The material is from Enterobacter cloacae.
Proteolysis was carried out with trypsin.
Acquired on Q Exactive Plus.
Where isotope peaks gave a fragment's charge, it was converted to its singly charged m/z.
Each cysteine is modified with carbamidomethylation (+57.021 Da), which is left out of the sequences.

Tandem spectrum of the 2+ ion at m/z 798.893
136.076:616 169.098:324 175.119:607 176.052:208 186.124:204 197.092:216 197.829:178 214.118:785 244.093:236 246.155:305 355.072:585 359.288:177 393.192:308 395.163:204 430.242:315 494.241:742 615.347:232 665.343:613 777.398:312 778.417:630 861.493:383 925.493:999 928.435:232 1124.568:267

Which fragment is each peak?
y1 +R 175.12
y2 +A 246.16
y3 +M[Oxidation] 393.19
y4 +T 494.24
y5 +K[Carbamyl] 665.34
y6 +L 778.42
y7 +F 925.49
b2 +VN 214.12
y4-64 430.24
y7-64 861.49
b2-17 197.09
a2 186.12
internal NE 244.09

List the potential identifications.
VNENNTFLK[Carbamyl]TM[Oxidation]AR
Probability: 0.90
Also possible: none

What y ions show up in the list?
y1, y2, y3, y4, y5, y6 and y7.

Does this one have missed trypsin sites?
None.